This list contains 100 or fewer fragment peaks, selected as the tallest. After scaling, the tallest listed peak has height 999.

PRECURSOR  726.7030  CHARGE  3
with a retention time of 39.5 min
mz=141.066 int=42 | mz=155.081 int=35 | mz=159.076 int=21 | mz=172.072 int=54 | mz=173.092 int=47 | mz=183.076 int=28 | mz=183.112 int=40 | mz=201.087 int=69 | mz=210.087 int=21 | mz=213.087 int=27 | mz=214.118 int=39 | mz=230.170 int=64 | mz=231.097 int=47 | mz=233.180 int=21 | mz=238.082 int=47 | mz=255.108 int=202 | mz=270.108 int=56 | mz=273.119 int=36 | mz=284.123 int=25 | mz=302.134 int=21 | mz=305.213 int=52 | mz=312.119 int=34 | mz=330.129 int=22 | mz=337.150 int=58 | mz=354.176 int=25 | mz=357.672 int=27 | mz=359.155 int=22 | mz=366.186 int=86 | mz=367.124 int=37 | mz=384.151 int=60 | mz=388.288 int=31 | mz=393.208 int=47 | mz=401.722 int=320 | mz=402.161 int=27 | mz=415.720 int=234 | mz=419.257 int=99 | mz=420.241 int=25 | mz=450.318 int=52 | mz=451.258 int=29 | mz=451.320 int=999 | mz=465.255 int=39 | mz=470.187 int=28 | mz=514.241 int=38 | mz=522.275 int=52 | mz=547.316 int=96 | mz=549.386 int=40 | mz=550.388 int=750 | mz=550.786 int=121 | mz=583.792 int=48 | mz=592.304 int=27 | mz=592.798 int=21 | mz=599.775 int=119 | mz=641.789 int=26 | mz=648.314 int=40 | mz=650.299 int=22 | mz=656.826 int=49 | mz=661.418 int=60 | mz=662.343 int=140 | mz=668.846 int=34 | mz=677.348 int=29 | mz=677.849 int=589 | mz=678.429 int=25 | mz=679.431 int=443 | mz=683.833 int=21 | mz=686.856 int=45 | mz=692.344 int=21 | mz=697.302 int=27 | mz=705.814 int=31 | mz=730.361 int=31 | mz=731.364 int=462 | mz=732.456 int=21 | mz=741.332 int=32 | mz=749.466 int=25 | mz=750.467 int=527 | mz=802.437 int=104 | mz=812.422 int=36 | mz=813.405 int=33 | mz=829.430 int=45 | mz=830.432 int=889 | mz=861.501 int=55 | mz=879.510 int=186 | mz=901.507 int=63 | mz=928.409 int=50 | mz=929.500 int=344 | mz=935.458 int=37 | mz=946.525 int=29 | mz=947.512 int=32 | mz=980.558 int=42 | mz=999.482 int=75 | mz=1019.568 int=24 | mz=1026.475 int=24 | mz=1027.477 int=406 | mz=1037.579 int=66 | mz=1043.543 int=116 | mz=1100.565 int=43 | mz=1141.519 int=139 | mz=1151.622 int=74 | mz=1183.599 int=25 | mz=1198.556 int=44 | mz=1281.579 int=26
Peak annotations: [(451.32, "y1"), (550.39, "y2"), (679.43, "y3"), (750.47, "y4"), (879.51, "y5"), (980.56, "y6"), (1037.58, "y7"), (1151.62, "y8"), (419.26, "b1"), (547.32, "b2"), (662.34, "b3"), (928.41, "b5"), (1027.48, "b6"), (1141.52, "b7"), (661.42, "y3-H2O"), (732.46, "y4-H2O"), (861.50, "y5-H2O"), (1019.57, "y7-H2O"), (731.36, "b4-H3PO4"), (830.43, "b5-H3PO4"), (929.50, "b6-H3PO4"), (1043.54, "b7-H3PO4"), (1100.57, "b8-H3PO4"), (1281.58, "b9-H2O"), (999.48, "a6"), (141.07, "int(GT-H2O)"), (159.08, "int(GT)"), (172.07, "int(NG)"), (173.09, "int(EA-CO)"), (183.08, "int(EA-H2O)"), (201.09, "int(EA)"), (213.09, "int(TE-H2O)"), (214.12, "int(VN)"), (231.10, "int(TE)"), (255.11, "int(NGT-H2O)"), (273.12, "int(NGT)"), (284.12, "int(TEA-H2O)"), (302.13, "int(TEA)"), (312.12, "int(EAE-H2O)"), (330.13, "int(EAE)"), (359.16, "int(GTEA)"), (402.16, "int(NGTE)"), (305.21, "whole tag")]
Assignment: (tmtpro)-NQDS(ph)VVNGTEAEVK(tmtpro)
Chance of being right: 0.99
Modified residues: a TMTpro tag on the N-terminus, phosphorylation on S4 and a TMTpro tag on K14
Elemental formula: C76[13C]14H151N20[15N]4O35P
Theoretical neutral mass: 2177.0862 Da
Error: +0.4 ppm
Explained intensity: 67%
Cleavages seen: 12 of 13
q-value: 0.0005
Taxon: Homo sapiens
Order not fixed by the main ion series: S4-V5

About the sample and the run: Taxon: Homo sapiens. Peptides were generated by digestion with trypsin. Tandem mass spectra were obtained on Orbitrap Ascend by means of HCD fragmentation.